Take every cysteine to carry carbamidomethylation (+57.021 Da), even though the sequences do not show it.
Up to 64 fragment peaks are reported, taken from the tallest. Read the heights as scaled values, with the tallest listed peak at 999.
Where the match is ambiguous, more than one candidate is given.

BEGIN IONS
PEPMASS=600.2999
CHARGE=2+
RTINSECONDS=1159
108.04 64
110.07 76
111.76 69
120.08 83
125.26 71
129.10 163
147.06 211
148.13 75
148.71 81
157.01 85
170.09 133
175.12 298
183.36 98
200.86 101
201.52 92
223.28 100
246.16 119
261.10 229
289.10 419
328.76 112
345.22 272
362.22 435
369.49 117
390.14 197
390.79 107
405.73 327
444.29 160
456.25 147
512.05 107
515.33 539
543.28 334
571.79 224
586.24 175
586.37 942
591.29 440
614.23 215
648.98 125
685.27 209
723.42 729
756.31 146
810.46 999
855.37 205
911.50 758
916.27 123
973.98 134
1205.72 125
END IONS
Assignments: no ion series assigned
Putative IDs: not identified
Observed mass: 1198.585 Da

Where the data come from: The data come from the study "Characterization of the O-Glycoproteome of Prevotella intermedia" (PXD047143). Taxon: Prevotella intermedia ATCC 25611 = DSM 20706. The sample: strain: ATCC 25611. The protease here was trypsin. Instrument = Orbitrap Fusion Lumos.